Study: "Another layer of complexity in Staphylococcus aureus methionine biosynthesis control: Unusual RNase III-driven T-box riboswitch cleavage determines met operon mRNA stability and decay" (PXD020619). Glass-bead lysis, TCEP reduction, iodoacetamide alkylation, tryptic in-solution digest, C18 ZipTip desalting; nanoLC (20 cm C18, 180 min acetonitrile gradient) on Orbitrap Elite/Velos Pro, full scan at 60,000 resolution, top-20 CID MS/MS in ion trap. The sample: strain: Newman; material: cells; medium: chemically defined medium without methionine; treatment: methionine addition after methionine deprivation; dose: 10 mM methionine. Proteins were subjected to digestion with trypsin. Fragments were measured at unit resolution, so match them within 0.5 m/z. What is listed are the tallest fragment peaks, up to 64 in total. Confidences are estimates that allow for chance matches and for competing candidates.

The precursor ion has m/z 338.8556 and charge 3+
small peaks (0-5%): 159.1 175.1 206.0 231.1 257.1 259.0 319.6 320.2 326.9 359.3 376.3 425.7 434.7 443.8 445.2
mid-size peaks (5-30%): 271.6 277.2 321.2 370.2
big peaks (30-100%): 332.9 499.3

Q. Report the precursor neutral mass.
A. The m/z less the proton mass (1.00728), all multiplied by 3, is 1013.545 Da.

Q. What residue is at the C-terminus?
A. K = lysine.

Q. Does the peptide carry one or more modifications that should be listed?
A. No, none to report.

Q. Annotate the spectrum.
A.
| m/z | ion |
|---|---|
| 359.3 | y3 +LVK |
| 277.2 | y5^2 +GH |
| 370.2 | y6^2 +W |
| 445.2 | b3-NH3 |
| 332.9 | p-H2O^3 |
| 159.1 | Imm-W |

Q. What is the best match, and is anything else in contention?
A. QFWGHLVK
Chance of being right: 0.99

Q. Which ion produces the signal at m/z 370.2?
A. The peak at m/z 370.2 is y6^2: the last 6 residues (WGHLVK), charge 2+.

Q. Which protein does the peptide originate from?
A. Probable malate:quinone oxidoreductase 2 (mqo2, P65424), residues 92 to 99.

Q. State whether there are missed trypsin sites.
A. No, none.